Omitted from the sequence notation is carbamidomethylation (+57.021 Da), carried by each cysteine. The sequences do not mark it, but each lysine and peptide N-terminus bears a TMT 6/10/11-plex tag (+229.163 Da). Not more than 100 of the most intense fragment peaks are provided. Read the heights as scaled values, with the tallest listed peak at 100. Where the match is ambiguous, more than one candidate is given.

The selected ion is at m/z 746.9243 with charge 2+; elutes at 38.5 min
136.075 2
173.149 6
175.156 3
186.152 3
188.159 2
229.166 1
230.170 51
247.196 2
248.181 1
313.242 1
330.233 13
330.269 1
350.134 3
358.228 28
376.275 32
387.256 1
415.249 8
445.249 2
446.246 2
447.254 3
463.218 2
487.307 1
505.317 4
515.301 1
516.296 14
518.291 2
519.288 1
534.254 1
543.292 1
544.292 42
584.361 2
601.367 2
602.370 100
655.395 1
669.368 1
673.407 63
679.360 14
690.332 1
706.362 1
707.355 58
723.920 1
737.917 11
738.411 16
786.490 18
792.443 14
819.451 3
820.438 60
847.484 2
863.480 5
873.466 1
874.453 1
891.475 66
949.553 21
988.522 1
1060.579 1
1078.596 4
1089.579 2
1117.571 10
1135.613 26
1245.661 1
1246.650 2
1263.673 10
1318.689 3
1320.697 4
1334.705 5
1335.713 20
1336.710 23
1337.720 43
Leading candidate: QGEYIAPEK
Match probability: 99%
Runners-up: none found
PTMs: only the fixed ones
Formula: C62[13C]8H111N13[15N]2O20
Monoisotopic mass: 1491.8339 Da
Matched intensity: 82%
Backbone bonds with an ion: 8 of 8
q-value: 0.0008
Specificity: one end was not made by the enzyme
Stretches of unproven order: none
Assigned peaks: y3 602.370, b6 891.475, y4 673.407, b5 820.438, b4 707.355, intact tag 230.170, b3 544.292, y1 376.275, b1 358.228, y8 1135.613, y6 949.553, y5 786.490, precursor-NH3++ 738.411, a5 792.443, a4 679.360, a3 516.296, a1 330.233, precursor-H2O++ 737.917, b8 1117.571, b2 415.249, a6 863.480, y2 505.317, y7 1078.596, int. GEY 350.134, a8 1089.579, imm Y 136.075, y3-H2O 584.361, int. YIAP 445.249, int. GEYI 463.218, y4-H2O 655.395, y7-H2O 1060.579, a2 387.256, b6-H2O 873.466, b6-NH3 874.453, b4-NH3 690.332, b7 988.522, y2-H2O 487.307

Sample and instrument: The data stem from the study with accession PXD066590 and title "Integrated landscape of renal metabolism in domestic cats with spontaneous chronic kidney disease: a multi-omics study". The material is from Felis catus. Recorded for this sample: material: kidney cortex. Enzyme: trypsin. Instrument: Orbitrap Fusion Lumos.